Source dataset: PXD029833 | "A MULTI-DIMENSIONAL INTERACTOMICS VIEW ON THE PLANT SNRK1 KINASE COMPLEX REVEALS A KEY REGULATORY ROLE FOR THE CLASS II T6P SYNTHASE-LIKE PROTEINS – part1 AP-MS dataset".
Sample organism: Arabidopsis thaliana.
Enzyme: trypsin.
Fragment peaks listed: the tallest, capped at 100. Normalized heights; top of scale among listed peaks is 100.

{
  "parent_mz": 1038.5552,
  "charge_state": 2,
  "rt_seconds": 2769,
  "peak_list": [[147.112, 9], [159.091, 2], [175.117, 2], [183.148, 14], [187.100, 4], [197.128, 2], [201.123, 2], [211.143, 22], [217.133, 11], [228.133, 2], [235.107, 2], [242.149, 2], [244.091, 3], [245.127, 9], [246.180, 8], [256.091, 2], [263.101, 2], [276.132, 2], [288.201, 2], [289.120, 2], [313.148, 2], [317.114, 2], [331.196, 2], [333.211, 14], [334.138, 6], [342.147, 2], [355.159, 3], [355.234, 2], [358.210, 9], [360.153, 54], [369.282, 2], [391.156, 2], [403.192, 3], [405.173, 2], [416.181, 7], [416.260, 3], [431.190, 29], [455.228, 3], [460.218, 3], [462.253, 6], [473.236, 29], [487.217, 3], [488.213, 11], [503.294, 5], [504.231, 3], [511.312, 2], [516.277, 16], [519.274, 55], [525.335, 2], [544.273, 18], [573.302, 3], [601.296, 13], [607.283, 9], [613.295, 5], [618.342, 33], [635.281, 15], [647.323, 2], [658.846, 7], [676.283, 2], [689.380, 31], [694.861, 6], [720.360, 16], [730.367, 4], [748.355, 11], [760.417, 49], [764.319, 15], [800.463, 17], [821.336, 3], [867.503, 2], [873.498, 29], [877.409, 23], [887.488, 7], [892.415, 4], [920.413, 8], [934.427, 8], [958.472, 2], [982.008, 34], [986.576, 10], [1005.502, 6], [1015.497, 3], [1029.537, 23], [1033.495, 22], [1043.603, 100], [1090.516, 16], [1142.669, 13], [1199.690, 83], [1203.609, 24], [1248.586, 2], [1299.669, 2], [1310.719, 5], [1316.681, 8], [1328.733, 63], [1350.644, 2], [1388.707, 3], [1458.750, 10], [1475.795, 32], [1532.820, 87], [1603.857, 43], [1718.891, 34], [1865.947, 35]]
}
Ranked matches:
- LPFDAGFEGVGLIAAVGESVK	almost certain
Calculated monoisotopic mass: 2075.0939 Da
Mass error: +0.9 ppm
Share of listed intensity explained: 87%
Bonds covered: 20 of 20
Measured neutral mass: 2075.096 Da
Annotated peaks: 147.112 (y1) | 183.148 (a2) | 211.143 (b2) | 217.133 (int PF-28) | 228.133 (int AVG) | 235.107 (int FD-28) | 242.149 (int AAV) | 244.091 (int DAG) | 245.127 (int PF) | 246.180 (y2) | 263.101 (int FD) | 276.132 (int AGF) | 333.211 (y3) | 334.138 (int FDA) | 355.234 (int GLIA) | 358.210 (b3) | 360.153 (int PFD) | 391.156 (int FDAG) | 405.173 (int AGFE) | 431.190 (int PFDA) | 455.228 (b4-18) | 462.253 (y4) | 473.236 (b4) | 488.213 (int PFDAG) | 516.277 (a5) | 519.274 (y5) | 544.273 (b5) | 573.302 (a6) | 601.296 (b6) | 618.342 (y6) | 635.281 (int PFDAGF) | 689.380 (y7) | 748.355 (b7) | 760.417 (y8) | 873.498 (y9) | 877.409 (b8) | 934.427 (b9) | 982.008 (y20^2+) | 986.576 (y10) | 1005.502 (a10) | 1029.537 (precursor-18^2+) | 1033.495 (b10) | 1043.603 (y11) | 1090.516 (b11) | 1142.669 (y12) | 1199.690 (y13) | 1203.609 (b12) | 1310.719 (y14-18) | 1316.681 (b13) | 1328.733 (y14) | 1458.750 (b15) | 1475.795 (y15) | 1532.820 (y16) | 1603.857 (y17) | 1718.891 (y18) | 1865.947 (y19)